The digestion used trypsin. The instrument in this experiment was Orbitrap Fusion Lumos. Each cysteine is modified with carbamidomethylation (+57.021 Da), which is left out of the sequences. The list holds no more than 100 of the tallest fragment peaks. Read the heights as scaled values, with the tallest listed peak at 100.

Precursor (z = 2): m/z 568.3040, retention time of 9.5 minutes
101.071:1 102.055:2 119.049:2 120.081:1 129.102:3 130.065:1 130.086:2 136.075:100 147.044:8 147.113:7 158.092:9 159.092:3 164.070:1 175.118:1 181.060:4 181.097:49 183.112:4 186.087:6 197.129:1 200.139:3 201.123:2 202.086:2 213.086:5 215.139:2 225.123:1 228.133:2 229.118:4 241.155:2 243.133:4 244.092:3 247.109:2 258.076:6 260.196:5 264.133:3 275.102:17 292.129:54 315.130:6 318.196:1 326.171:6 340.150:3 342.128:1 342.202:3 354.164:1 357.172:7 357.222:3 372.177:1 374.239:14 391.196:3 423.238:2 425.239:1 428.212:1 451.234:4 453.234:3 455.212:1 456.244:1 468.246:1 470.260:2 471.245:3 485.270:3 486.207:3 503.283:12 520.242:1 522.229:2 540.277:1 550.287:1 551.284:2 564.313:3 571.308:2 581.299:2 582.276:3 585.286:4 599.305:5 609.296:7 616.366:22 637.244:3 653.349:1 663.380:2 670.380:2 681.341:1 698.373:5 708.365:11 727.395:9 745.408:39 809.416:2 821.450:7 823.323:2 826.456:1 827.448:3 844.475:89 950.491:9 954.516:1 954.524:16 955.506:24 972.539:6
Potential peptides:
- YQVELENLK [confident]
Chemical formula: C51H82N12O17; Theoretical neutral mass: 1134.5921 Da; Mass error: +1.2 ppm; Backbone bonds with an ion: 8 of 8; Measured neutral mass: 1134.593 Da; Residues whose order the peaks leave open: none
Peak annotations: immonium Y at 136.08; y7 at 844.48; b2 at 292.13; y6 at 745.41; y8-NH3 at 955.51; y5 at 616.37; b2-NH3 at 275.10; y8-H2O at 954.52; y3 at 374.24; y4 at 503.28; y6-H2O at 727.40; y1 at 147.11; y8 at 972.54; y2 at 260.20; int EL at 243.13; int VE at 229.12; b3 at 391.20; y1-H2O at 129.10; a2 at 264.13; int VEL at 342.20; int VELE at 471.25; int QV-CO at 200.14; y4-H2O at 485.27; int EN at 244.09; y7-NH3 at 827.45; immonium E at 102.06; y1-NH3 at 130.09; int EL-CO at 215.14; int QV at 228.13; int QVEL at 470.26; int VE-CO at 201.12; int ELE at 372.18; b4 at 520.24; immonium Q at 101.07; int EL-H2O at 225.12; int ELE-H2O at 354.16